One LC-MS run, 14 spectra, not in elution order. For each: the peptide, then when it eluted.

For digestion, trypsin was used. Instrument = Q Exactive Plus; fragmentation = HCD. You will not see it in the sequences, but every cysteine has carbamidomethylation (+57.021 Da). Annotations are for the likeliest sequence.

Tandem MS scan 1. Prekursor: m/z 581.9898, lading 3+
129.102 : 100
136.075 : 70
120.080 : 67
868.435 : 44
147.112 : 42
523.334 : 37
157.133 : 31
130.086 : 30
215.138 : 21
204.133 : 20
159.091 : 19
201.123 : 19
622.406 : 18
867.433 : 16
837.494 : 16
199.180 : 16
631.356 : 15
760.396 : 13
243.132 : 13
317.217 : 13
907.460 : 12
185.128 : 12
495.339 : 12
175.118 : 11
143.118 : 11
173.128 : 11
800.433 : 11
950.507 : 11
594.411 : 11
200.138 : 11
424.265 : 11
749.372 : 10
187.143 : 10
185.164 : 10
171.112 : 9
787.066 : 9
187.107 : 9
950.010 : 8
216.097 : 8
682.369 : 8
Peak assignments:
120.08	imm F
129.10	y1-H2O+
130.09	y1-NH3+
147.11	y1+
159.09	imm W
187.11	y2-NH3+
204.13	y2+
317.22	y3+
424.27	b4+
495.34	a5+
523.33	b5+
622.41	b6+
631.36	y5+
760.40	y6+
837.49	b8+
907.46	y7+
Peptide candidates:
1. RPGLVVSQFEWQIGK (confidence 99%)
RT (min): 98.3

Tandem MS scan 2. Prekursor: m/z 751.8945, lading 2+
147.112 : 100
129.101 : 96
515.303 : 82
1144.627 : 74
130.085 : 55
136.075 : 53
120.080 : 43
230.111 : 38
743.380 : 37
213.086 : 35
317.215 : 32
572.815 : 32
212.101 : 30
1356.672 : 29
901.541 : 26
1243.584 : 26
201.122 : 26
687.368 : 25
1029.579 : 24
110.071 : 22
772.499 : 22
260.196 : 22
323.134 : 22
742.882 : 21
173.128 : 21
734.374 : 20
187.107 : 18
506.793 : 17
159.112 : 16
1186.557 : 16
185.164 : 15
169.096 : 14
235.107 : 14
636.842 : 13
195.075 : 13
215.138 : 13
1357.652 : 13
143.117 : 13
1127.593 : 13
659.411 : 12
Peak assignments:
129.10	y1-H2O+
130.09	y1-NH3+
147.11	y1+
159.11	int. SV-CO
169.10	int. SV-H2O
187.11	int. SV
212.10	int. TQ-H2O
213.09	b2-H2O+
230.11	int. TQ
260.20	y2+
317.22	y3+
506.79	y9-NH3++
515.30	y9++
572.82	y10++
636.84	y11++
659.41	y6+
687.37	y12++
742.88	precursor-H2O++
743.38	precursor-NH3++
772.50	y7+
901.54	y8+
1127.59	y10-NH3+
1144.63	y10+
1186.56	b10+
1243.58	b11+
1356.67	b12+
Peptide candidates:
1. [+42.0106]-STQDQELRSVGLK (confidence 99%)
RT (min): 59.9

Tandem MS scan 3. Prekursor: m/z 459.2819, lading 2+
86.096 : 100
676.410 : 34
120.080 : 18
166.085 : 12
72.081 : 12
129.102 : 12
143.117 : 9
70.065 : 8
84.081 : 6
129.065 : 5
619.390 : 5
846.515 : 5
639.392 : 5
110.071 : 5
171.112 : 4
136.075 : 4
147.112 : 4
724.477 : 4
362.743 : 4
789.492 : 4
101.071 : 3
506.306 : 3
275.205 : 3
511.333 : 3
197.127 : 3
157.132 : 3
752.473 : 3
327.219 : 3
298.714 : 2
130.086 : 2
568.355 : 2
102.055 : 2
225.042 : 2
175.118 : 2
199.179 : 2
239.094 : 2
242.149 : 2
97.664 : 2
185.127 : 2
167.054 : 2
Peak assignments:
86.10	imm L/I
101.07	a2+
120.08	imm F
129.07	b2+
143.12	int. GL-CO
157.13	int. AL-CO
166.09	y1+
171.11	int. GL
185.13	int. AL
242.15	b3+
506.31	y4+
568.36	b6+
619.39	y5+
639.39	b7+
676.41	y6+
724.48	a8+
752.47	b8+
789.49	y7+
846.52	y8+
Peptide candidates:
1. AGLGLRALF (confidence 99%)
RT (min): 104.1

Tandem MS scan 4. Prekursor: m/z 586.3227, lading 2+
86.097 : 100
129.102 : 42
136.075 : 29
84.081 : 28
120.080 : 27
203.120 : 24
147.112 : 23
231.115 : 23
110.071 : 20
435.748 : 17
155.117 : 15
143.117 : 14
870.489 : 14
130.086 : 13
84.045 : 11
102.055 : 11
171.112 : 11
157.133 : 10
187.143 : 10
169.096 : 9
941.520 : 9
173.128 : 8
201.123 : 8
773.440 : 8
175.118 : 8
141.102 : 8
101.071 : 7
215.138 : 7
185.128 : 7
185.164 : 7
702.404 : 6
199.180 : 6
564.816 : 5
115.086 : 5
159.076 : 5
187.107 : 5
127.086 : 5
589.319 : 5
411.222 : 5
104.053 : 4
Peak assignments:
84.05	imm E-H2O
84.08	imm K-NH3
86.10	imm L/I
102.06	imm E
104.05	imm M
129.10	y1-H2O+
130.09	y1-NH3+
141.10	int. AP-CO
147.11	y1+
157.13	int. AI-CO
169.10	int. AP
185.13	int. AI
203.12	a2+
231.12	b2+
411.22	int. PAIE
435.75	y8++
589.32	y5+
702.40	y6+
773.44	y7+
870.49	y8+
941.52	y9+
Peptide candidates:
1. VMAPAIELAEK (confidence 99%)
RT (min): 78.9

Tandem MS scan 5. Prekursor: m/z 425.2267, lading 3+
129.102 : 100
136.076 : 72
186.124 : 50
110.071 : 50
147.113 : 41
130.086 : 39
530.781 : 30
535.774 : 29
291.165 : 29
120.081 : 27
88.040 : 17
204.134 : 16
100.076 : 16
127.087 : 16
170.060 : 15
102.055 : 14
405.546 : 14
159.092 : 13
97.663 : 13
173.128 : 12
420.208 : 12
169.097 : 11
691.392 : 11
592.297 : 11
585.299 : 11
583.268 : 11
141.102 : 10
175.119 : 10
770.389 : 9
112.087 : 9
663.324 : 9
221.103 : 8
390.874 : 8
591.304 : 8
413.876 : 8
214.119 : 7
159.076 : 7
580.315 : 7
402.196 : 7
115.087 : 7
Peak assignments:
102.06	imm E
110.07	imm H
112.09	imm R-NH3
129.10	y1-H2O+
130.09	y1-NH3+
136.08	imm Y
147.11	y1+
186.12	a2+
204.13	y2+
214.12	b2+
291.17	y3+
402.20	y4-H2O+
420.21	y4+
530.78	y9++
535.77	b9++
580.32	y10++
583.27	y5+
691.39	b6+
Peptide candidates:
1. NVLRAHYESGK (confidence 99%)
RT (min): 17.9

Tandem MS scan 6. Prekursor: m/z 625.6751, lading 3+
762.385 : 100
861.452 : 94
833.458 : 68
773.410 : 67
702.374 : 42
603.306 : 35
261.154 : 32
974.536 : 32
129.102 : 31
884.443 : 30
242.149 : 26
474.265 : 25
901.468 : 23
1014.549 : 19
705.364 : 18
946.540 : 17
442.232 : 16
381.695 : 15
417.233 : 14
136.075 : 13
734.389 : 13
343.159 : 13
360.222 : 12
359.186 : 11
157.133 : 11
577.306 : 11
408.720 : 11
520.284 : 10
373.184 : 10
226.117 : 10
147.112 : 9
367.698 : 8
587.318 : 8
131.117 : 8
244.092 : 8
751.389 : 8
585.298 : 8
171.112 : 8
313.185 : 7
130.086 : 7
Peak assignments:
129.10	y1-H2O+
130.09	y1-NH3+
136.08	imm Y
147.11	y1+
171.11	int. LG
242.15	int. LQ
244.09	int. EN
261.15	y2+
313.19	int. LQA
343.16	int. VEN
360.22	y3+
373.18	b7-NH3++
381.70	b7++
442.23	y8-H2O++
474.27	y4+
520.28	b4+
577.31	b5+
585.30	y5-H2O+
587.32	b11++
603.31	y5+
702.37	y6+
705.36	b6+
734.39	a7+
762.39	b7+
773.41	y7+
833.46	a8+
861.45	b8+
884.44	y8-NH3+
901.47	y8+
946.54	a9+
974.54	b9+
1014.55	y9+
Peptide candidates:
1. SRYLGQGVLQAVENVNK (confidence 99%)
RT (min): 91.5

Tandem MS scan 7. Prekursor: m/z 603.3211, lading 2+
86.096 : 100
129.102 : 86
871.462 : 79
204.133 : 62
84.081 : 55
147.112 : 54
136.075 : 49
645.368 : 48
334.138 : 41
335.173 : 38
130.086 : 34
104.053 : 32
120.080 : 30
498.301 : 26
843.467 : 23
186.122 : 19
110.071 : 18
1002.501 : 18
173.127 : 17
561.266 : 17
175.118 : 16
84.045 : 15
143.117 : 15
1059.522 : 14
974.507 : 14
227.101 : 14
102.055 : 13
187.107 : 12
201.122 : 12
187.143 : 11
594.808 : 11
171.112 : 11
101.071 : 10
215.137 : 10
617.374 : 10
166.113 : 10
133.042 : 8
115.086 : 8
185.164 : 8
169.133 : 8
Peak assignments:
84.05	imm E-H2O
84.08	imm K-NH3
86.10	imm L/I
102.06	imm E
104.05	imm M
120.08	imm F
129.10	y1-H2O+
130.09	y1-NH3+
147.11	y1+
186.12	y2-H2O+
187.11	y2-NH3+
204.13	y2+
227.10	int. PE
335.17	y3+
498.30	b4+
561.27	y5+
594.81	precursor-NH3++
617.37	a5+
645.37	b5+
843.47	a7+
871.46	b7+
974.51	a8+
1002.50	b8+
1059.52	b9+
Peptide candidates:
1. RIVEFPEMGK (confidence 99%)
RT (min): 66.3

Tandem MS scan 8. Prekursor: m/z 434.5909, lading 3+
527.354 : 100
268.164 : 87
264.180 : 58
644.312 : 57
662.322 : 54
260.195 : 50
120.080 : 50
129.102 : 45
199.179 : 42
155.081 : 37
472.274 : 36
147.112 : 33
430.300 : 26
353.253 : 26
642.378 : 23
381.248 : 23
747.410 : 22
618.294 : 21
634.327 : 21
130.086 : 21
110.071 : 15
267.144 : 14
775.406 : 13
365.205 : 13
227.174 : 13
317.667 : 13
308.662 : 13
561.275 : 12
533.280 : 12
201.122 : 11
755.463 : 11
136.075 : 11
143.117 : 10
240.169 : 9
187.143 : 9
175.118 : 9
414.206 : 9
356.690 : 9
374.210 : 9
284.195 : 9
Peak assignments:
120.08	imm F
129.10	y1-H2O+
130.09	y1-NH3+
147.11	y1+
155.08	int. PG
187.14	y3++
199.18	int. LL-CO
227.17	int. LL
260.20	y2+
264.18	y5++
268.16	int. LPG
284.20	int. GLL
381.25	int. LPGL
414.21	b4+
430.30	y4+
527.35	y5+
533.28	a5+
561.28	b5+
634.33	a6+
644.31	b6-H2O+
662.32	b6+
747.41	a7+
775.41	b7+
Peptide candidates:
1. GAREFTLPGLLK (confidence 99%)
RT (min): 93.9

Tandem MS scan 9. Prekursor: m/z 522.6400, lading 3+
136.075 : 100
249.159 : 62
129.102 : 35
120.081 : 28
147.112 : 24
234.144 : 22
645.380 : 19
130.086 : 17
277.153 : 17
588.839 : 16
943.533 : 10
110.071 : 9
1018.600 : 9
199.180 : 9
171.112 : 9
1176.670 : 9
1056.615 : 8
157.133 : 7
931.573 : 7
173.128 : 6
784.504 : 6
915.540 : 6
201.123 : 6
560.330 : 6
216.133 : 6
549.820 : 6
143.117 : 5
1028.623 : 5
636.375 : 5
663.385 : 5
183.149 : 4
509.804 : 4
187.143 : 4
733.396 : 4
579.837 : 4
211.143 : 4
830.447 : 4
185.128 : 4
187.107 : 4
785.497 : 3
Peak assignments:
120.08	imm F
129.10	y1-H2O+
130.09	y1-NH3+
136.08	imm Y
143.12	int. LG-CO
147.11	y1+
171.11	int. LG
173.13	int. IS-CO
183.15	int. PL-CO
201.12	int. IS
211.14	int. PL
216.13	y2-H2O+
234.14	y2+
249.16	a2+
277.15	b2+
509.80	y9++
560.33	y10++
579.84	y11-H2O++
588.84	y11++
636.38	y12-H2O++
645.38	y12++
784.50	y7+
931.57	y8+
1018.60	y9+
1176.67	y11+
Peptide candidates:
1. YLLGTSFARPLISK (confidence 99%)
RT (min): 96.4

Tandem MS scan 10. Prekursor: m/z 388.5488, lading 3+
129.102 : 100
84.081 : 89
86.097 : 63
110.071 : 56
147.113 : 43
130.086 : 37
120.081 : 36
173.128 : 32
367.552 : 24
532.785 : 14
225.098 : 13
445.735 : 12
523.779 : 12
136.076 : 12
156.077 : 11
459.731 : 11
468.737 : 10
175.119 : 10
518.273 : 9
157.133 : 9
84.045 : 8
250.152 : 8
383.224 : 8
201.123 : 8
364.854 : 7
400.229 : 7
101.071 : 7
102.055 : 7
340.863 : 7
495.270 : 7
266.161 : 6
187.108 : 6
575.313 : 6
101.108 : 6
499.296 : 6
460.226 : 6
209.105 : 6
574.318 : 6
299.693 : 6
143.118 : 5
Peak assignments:
84.08	imm K-NH3
101.11	imm K
110.07	imm H
120.08	imm F
129.10	y1-H2O+
130.09	y1-NH3+
147.11	y1+
250.15	b4++
266.16	y2-H2O+
400.23	int. KRD
459.73	y7-H2O++
460.23	y7-NH3++
468.74	y7++
499.30	b4+
518.27	y4+
523.78	y8-H2O++
532.79	y8++
Peptide candidates:
1. VKRDFFSHK (confidence 99%)
RT (min): 19.3

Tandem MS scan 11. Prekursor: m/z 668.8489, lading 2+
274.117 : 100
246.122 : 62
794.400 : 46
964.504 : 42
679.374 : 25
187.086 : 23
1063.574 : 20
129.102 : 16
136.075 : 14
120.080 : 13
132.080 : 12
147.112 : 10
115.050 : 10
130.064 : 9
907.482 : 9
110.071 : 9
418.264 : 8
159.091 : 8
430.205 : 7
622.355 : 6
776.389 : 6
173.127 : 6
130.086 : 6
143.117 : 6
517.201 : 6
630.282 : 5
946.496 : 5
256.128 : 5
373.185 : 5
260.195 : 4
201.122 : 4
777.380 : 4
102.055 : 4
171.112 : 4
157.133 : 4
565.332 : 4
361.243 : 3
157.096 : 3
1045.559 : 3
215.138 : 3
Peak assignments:
115.05	int. GG
120.08	imm F
129.10	y1-H2O+
130.09	y1-NH3+
143.12	int. GL-CO
147.11	y1+
157.10	int. VG
159.09	imm W
171.11	int. GL
215.14	int. TI
246.12	a2+
260.20	y2+
274.12	b2+
361.24	y3+
373.19	b3+
418.26	y4+
430.21	b4+
565.33	y5+
622.36	y6+
679.37	y7+
776.39	y8-H2O+
777.38	y8-NH3+
794.40	y8+
907.48	y9+
946.50	y10-H2O+
964.50	y10+
1045.56	y11-H2O+
1063.57	y11+
Peptide candidates:
1. SWVGLDGGFGTIK (confidence 99%)
RT (min): 100.3

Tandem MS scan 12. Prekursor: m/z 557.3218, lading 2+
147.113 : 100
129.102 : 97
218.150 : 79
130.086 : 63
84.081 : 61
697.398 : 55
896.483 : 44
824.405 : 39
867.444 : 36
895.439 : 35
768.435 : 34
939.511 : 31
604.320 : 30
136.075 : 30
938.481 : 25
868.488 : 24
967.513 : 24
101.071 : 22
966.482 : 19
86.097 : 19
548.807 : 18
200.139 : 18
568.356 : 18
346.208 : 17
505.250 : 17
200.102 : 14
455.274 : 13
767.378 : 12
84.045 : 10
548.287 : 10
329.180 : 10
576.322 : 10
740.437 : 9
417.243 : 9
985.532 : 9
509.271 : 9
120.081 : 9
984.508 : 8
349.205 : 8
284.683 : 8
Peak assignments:
84.05	imm E-H2O
84.08	imm K-NH3
86.10	imm L/I
101.07	imm Q
129.10	y1-H2O+
130.09	y1-NH3+
147.11	y1+
200.10	int. AQ
200.14	y2-H2O+
218.15	y2+
284.68	b5++
329.18	y3-NH3+
346.21	y3+
349.21	b6++
417.24	y4+
455.27	b4+
548.81	precursor-NH3++
568.36	b5+
697.40	b6+
740.44	a7+
768.44	b7+
868.49	y8-H2O+
Peptide candidates:
1. RANILEAQAK (confidence 99%)
Likely also present: RSNFVYGAAK/2 at m/z 556.80, with b4+ 505.25, y5+ 509.27, b5+ 604.32, b6+ 767.38, b7+ 824.41, b8+ 895.44, b9+ 966.48
RT (min): 27.2

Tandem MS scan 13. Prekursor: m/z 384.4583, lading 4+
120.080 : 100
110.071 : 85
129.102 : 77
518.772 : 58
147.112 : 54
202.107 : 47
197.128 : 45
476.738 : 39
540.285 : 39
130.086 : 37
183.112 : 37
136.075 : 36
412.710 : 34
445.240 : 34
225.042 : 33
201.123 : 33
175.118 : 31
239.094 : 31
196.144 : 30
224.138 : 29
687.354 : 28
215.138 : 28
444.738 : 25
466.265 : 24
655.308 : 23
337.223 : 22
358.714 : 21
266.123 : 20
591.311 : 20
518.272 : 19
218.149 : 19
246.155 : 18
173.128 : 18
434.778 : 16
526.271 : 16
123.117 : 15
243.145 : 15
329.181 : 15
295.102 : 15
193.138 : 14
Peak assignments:
110.07	imm H
120.08	imm F
129.10	y1-H2O+
130.09	y1-NH3+
147.11	y1+
201.12	y2-NH3+
218.15	y2+
224.14	b2-H2O+
266.12	int. HQ
329.18	y3-NH3+
337.22	b3-H2O+
412.71	y7++
466.27	b4-H2O+
476.74	y9++
526.27	y10++
540.29	y5+
687.35	y6+
Peptide candidates:
1. QLLEVGAHFGHQAK (confidence 99%)
RT (min): 55.1

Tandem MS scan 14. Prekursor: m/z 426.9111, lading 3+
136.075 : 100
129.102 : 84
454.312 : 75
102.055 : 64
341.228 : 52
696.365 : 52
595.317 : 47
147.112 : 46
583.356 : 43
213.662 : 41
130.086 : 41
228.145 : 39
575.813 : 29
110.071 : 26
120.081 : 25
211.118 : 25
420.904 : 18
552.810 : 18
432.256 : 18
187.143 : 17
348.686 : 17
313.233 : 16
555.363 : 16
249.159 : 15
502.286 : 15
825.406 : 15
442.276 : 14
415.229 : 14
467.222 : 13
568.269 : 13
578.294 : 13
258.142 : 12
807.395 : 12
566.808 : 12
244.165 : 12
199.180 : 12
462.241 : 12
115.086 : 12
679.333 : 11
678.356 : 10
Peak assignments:
102.06	imm E
129.10	y1-H2O+
130.09	y1-NH3+
136.08	imm Y
147.11	y1+
211.12	b2-NH3+
228.15	b2+
258.14	y2-H2O+
313.23	a3+
341.23	b3+
348.69	y5++
415.23	y3-NH3+
420.90	precursor-H2O+++
432.26	y3+
454.31	b4+
502.29	b8++
555.36	a5+
566.81	b9++
578.29	y4-NH3+
583.36	b5+
595.32	y4+
678.36	y5-H2O+
679.33	y5-NH3+
696.37	y5+
807.40	y6-H2O+
825.41	y6+
Peptide candidates:
1. ARLLETYREK (confidence 99%)
RT (min): 28.4